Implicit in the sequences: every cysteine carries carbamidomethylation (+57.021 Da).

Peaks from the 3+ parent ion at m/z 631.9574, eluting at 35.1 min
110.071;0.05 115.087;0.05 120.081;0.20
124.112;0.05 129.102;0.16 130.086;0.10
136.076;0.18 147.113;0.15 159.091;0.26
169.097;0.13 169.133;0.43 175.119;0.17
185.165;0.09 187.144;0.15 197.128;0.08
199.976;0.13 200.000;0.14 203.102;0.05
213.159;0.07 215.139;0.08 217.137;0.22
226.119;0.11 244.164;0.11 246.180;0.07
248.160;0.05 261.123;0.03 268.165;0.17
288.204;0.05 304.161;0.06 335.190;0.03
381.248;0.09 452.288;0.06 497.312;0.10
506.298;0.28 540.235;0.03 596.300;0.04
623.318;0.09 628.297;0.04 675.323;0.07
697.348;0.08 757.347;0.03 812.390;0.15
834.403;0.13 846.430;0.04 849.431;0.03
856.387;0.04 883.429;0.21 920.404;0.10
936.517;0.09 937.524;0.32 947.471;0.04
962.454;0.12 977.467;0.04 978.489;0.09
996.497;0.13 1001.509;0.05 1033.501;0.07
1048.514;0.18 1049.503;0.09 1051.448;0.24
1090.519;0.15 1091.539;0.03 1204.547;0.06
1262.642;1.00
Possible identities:
  IMDGSWNGAGAHTNFSTK - firm
Modifications: none; Formula: C81H120N24O27S; Monoisotopic mass: 1892.8475 Da; Precursor error: +1.5 ppm; Share of listed intensity explained: 23%; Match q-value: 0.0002; Protein: glutamine synthetase (410066, A0A7M7IHS6); Protein positions: 284-301; Organism: Apis mellifera; Measured neutral mass: 1892.850 Da
Identified fragments: imm(H) = 110.071 | imm(F) = 120.081 | y1-H2O = 129.102 | y1-NH3 = 130.086 | y1 = 147.113 | imm(W) = 159.091 | a2 = 217.137 | y2 = 248.160 | y3 = 335.190 | y5 = 596.300 | y6 = 697.348 | y7 = 834.403 | y9 = 962.454 | y10 = 1033.501 | y11 = 1090.519 | y12 = 1204.547

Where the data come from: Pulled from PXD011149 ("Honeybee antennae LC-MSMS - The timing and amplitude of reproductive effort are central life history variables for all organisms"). Organism(s): Apis mellifera. Digested with trypsin. The instrument used was Q Exactive.